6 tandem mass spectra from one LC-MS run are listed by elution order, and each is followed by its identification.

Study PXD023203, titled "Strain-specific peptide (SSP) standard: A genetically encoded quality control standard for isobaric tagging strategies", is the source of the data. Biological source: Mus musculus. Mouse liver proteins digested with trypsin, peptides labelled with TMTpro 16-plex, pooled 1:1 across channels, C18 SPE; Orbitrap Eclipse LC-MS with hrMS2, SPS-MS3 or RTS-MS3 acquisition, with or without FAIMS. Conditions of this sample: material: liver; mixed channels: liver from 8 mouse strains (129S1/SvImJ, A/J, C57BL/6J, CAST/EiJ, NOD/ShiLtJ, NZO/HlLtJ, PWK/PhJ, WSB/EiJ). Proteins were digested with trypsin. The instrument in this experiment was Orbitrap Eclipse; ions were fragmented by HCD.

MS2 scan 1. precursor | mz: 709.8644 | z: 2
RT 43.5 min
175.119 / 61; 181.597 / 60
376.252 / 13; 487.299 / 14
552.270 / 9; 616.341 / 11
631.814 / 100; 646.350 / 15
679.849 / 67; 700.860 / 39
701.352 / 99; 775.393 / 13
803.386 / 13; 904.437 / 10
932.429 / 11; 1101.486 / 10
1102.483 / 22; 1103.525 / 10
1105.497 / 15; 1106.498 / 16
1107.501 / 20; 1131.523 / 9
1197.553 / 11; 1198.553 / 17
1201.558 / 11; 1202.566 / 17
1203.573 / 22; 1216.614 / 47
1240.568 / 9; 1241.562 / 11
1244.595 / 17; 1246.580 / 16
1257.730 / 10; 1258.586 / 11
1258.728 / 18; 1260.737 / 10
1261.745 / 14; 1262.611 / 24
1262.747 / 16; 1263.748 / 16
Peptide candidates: {"(tmtpro)-AFEEEQALR, carrying a sodium ion in place of a proton (+21.982 Da) at an undetermined site": "fairly high, 90%"}
Precursor neutral mass: 1417.714 Da
Peak identities:
175.119 / 61 (y1); 181.597 / 60 (?)
376.252 / 13 (b1); 487.299 / 14 (y4)
552.270 / 9 (?); 616.341 / 11 (y5)
631.814 / 100 (?); 646.350 / 15 (a3)
679.849 / 67 (?); 700.860 / 39 (precursor-H2O 2+)
701.352 / 99 (precursor-NH3 2+); 775.393 / 13 (a4)
803.386 / 13 (b4); 904.437 / 10 (a5)
932.429 / 11 (b5); 1101.486 / 10 (?)
1102.483 / 22 (?); 1103.525 / 10 (a7)
1105.497 / 15 (?); 1106.498 / 16 (?)
1107.501 / 20 (?); 1131.523 / 9 (b7)
1197.553 / 11 (?); 1198.553 / 17 (?)
1201.558 / 11 (?); 1202.566 / 17 (?)
1203.573 / 22 (?); 1216.614 / 47 (?)
1240.568 / 9 (?); 1241.562 / 11 (?)
1244.595 / 17 (?); 1246.580 / 16 (?)
1257.730 / 10 (?); 1258.586 / 11 (?)
1258.728 / 18 (?); 1260.737 / 10 (?)
1261.745 / 14 (?); 1262.611 / 24 (?)
1262.747 / 16 (?); 1263.748 / 16 (?)

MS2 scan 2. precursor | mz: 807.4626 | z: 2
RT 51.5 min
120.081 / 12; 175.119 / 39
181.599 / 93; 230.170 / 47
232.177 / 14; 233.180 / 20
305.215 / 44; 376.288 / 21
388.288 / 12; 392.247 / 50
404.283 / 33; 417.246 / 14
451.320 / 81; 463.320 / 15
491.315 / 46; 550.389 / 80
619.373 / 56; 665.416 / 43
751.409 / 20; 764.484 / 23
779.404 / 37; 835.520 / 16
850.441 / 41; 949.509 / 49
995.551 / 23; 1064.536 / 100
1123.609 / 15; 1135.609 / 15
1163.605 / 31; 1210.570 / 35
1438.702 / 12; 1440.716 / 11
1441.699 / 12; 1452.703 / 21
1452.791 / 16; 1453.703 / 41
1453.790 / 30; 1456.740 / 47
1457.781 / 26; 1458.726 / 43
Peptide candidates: {"(tmtpro)-SVQC(cam)AVDVK(tmtpro)": "high, 99%"}
Modifications: a TMTpro tag on the N-terminus, carbamidomethylation on C4 and a TMTpro tag on K9; Chemical formula: C57[13C]14H122N14[15N]4O21S; Mass error: +0.2 ppm; Share of listed intensity explained: 57%; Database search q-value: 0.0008; Precursor neutral mass: 1612.911 Da; Specificity: one end was not made by the enzyme
Peak identities:
120.081 / 12 (?); 175.119 / 39 (?)
181.599 / 93 (?); 230.170 / 47 (?)
232.177 / 14 (?); 233.180 / 20 (?)
305.215 / 44 (intact tag); 376.288 / 21 (?)
388.288 / 12 (?); 392.247 / 50 (b1)
404.283 / 33 (?); 417.246 / 14 (?)
451.320 / 81 (y1); 463.320 / 15 (a2)
491.315 / 46 (b2); 550.389 / 80 (y2)
619.373 / 56 (b3); 665.416 / 43 (y3)
751.409 / 20 (a4); 764.484 / 23 (y4)
779.404 / 37 (b4); 835.520 / 16 (y5)
850.441 / 41 (b5); 949.509 / 49 (b6)
995.551 / 23 (y6); 1064.536 / 100 (b7)
1123.609 / 15 (y7); 1135.609 / 15 (a8)
1163.605 / 31 (b8); 1210.570 / 35 (?)
1438.702 / 12 (?); 1440.716 / 11 (?)
1441.699 / 12 (?); 1452.703 / 21 (?)
1452.791 / 16 (?); 1453.703 / 41 (?)
1453.790 / 30 (?); 1456.740 / 47 (?)
1457.781 / 26 (?); 1458.726 / 43 (?)

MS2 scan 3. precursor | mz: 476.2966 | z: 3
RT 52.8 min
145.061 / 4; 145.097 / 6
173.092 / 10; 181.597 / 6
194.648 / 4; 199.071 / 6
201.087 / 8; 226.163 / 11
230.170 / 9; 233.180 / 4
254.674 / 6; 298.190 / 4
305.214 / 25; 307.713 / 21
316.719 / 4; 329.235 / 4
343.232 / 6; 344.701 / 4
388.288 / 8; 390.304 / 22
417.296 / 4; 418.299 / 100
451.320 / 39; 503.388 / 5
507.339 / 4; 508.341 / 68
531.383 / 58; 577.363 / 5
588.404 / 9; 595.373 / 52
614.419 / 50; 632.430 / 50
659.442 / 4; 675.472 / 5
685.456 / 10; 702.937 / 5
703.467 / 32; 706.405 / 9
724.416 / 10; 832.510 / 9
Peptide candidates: {"(tmtpro)-IITAESGK(tmtpro)": "high, 99%"}
Modifications: a TMTpro tag on the N-terminus and a TMTpro tag on K8; Chemical formula: C51[13C]14H113N11[15N]4O19; Mass error: -0.6 ppm; Share of listed intensity explained: 86%; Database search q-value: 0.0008; Precursor neutral mass: 1425.868 Da
Peak identities:
145.061 / 4 (int(SG)); 145.097 / 6 (int(TA-CO))
173.092 / 10 (int(TA)); 181.597 / 6 (?)
194.648 / 4 (?); 199.071 / 6 (?)
201.087 / 8 (int(AE)); 226.163 / 11 (y1 2+)
230.170 / 9 (?); 233.180 / 4 (?)
254.674 / 6 (y2 2+); 298.190 / 4 (y3 2+)
305.214 / 25 (intact tag); 307.713 / 21 (?)
316.719 / 4 (?); 329.235 / 4 (?)
343.232 / 6 (?); 344.701 / 4 (?)
388.288 / 8 (?); 390.304 / 22 (a1)
417.296 / 4 (?); 418.299 / 100 (b1)
451.320 / 39 (y1); 503.388 / 5 (a2)
507.339 / 4 (?); 508.341 / 68 (y2)
531.383 / 58 (b2); 577.363 / 5 (y3-H2O)
588.404 / 9 (?); 595.373 / 52 (y3)
614.419 / 50 (b3-H2O); 632.430 / 50 (b3)
659.442 / 4 (?); 675.472 / 5 (a4)
685.456 / 10 (b4-H2O); 702.937 / 5 (?)
703.467 / 32 (b4); 706.405 / 9 (y4-H2O)
724.416 / 10 (y4); 832.510 / 9 (b5)

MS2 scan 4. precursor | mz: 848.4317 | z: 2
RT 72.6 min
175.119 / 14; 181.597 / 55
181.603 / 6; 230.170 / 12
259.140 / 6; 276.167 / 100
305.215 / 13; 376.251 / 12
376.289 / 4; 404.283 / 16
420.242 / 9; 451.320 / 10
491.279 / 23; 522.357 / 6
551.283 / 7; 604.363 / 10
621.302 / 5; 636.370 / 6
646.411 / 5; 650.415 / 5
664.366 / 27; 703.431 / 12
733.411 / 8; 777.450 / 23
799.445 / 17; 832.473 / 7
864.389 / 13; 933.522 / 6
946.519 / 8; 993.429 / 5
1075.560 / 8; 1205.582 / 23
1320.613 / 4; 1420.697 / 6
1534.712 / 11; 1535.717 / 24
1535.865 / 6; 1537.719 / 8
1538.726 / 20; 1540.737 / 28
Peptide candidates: {"(tmtpro)-ADIVENQ(deam)VMDTR": "fairly high, 95%"}
Modifications: a TMTpro tag on the N-terminus and deamidation on Q7; Chemical formula: C64[13C]7H119N17[15N]2O26S; Mass error: +1.1 ppm; Share of listed intensity explained: 46%; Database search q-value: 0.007; Precursor neutral mass: 1694.849 Da
Peak identities:
175.119 / 14 (y1); 181.597 / 55 (?)
181.603 / 6 (?); 230.170 / 12 (?)
259.140 / 6 (y2-NH3); 276.167 / 100 (y2)
305.215 / 13 (intact tag); 376.251 / 12 (b1)
376.289 / 4 (?); 404.283 / 16 (?)
420.242 / 9 (?); 451.320 / 10 (?)
491.279 / 23 (b2); 522.357 / 6 (?)
551.283 / 7 (?); 604.363 / 10 (b3)
621.302 / 5 (y5); 636.370 / 6 (?)
646.411 / 5 (?); 650.415 / 5 (?)
664.366 / 27 (?); 703.431 / 12 (b4)
733.411 / 8 (?); 777.450 / 23 (?)
799.445 / 17 (?); 832.473 / 7 (b5)
864.389 / 13 (y7); 933.522 / 6 (?)
946.519 / 8 (b6); 993.429 / 5 (y8)
1075.560 / 8 (b7); 1205.582 / 23 (y10)
1320.613 / 4 (y11); 1420.697 / 6 (b10)
1534.712 / 11 (?); 1535.717 / 24 (?)
1535.865 / 6 (?); 1537.719 / 8 (?)
1538.726 / 20 (?); 1540.737 / 28 (?)

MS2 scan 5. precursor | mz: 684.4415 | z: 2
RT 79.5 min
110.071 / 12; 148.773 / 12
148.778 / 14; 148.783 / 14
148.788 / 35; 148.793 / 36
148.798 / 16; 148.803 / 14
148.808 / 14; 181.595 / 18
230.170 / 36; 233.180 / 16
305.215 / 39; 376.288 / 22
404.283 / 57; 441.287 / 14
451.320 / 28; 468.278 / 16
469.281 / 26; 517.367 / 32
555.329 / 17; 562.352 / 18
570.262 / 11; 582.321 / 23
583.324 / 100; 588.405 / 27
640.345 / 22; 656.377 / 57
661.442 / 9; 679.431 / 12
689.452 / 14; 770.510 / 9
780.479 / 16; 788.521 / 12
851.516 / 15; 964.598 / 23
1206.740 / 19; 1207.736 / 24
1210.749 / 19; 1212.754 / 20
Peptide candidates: {"(tmtpro)-VLATVT(fo)K(tmtpro)": "fairly high, 90%"}
Modifications: a TMTpro tag on the N-terminus, formylation on T6 and a TMTpro tag on K7; Chemical formula: C50[13C]14H112N10[15N]4O17; Mass error: +0.3 ppm; Share of listed intensity explained: 35%; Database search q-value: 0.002; Precursor neutral mass: 1366.868 Da
Peak identities:
110.071 / 12 (?); 148.773 / 12 (?)
148.778 / 14 (?); 148.783 / 14 (?)
148.788 / 35 (?); 148.793 / 36 (?)
148.798 / 16 (?); 148.803 / 14 (?)
148.808 / 14 (?); 181.595 / 18 (?)
230.170 / 36 (?); 233.180 / 16 (?)
305.215 / 39 (intact tag); 376.288 / 22 (a1)
404.283 / 57 (b1); 441.287 / 14 (?)
451.320 / 28 (y1); 468.278 / 16 (?)
469.281 / 26 (?); 517.367 / 32 (b2)
555.329 / 17 (?); 562.352 / 18 (y2-H2O)
570.262 / 11 (?); 582.321 / 23 (?)
583.324 / 100 (?); 588.405 / 27 (b3)
640.345 / 22 (?); 656.377 / 57 (?)
661.442 / 9 (?); 679.431 / 12 (y3)
689.452 / 14 (b4); 770.510 / 9 (b5-H2O)
780.479 / 16 (y4); 788.521 / 12 (b5)
851.516 / 15 (y5); 964.598 / 23 (y6)
1206.740 / 19 (?); 1207.736 / 24 (?)
1210.749 / 19 (?); 1212.754 / 20 (?)

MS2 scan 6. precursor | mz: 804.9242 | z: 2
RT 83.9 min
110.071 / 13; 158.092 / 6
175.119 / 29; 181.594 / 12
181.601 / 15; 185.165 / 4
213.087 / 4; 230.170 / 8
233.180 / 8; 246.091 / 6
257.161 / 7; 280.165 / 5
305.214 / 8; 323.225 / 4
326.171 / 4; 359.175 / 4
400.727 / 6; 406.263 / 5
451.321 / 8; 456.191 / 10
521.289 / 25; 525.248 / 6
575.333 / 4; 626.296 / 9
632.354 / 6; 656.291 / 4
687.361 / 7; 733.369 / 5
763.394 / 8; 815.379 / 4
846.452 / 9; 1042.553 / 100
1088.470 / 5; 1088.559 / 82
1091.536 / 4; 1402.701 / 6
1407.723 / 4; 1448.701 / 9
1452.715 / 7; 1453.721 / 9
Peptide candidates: {"(tmtpro)-TDPS(fo)IMGGMIVR": "fairly high, 85%"}
Modifications: a TMTpro tag on the N-terminus and formylation on S4; Chemical formula: C62[13C]7H118N16[15N]2O21S2; Mass error: +0.2 ppm; Share of listed intensity explained: 44%; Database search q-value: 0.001; Precursor neutral mass: 1607.834 Da
Peak identities:
110.071 / 13 (?); 158.092 / 6 (y1-NH3)
175.119 / 29 (y1); 181.594 / 12 (?)
181.601 / 15 (?); 185.165 / 4 (?)
213.087 / 4 (?); 230.170 / 8 (?)
233.180 / 8 (?); 246.091 / 6 (int(MGG))
257.161 / 7 (y2-NH3); 280.165 / 5 (?)
305.214 / 8 (intact tag); 323.225 / 4 (?)
326.171 / 4 (int(PS(fo)I)); 359.175 / 4 (int(IMGG))
400.727 / 6 (?); 406.263 / 5 (b1)
451.321 / 8 (?); 456.191 / 10 (?)
521.289 / 25 (b2); 525.248 / 6 (?)
575.333 / 4 (y5); 626.296 / 9 (?)
632.354 / 6 (y6); 656.291 / 4 (?)
687.361 / 7 (?); 733.369 / 5 (b4)
763.394 / 8 (y7); 815.379 / 4 (?)
846.452 / 9 (b5); 1042.553 / 100 (?)
1088.470 / 5 (?); 1088.559 / 82 (y10)
1091.536 / 4 (b8); 1402.701 / 6 (?)
1407.723 / 4 (?); 1448.701 / 9 (?)
1452.715 / 7 (?); 1453.721 / 9 (?)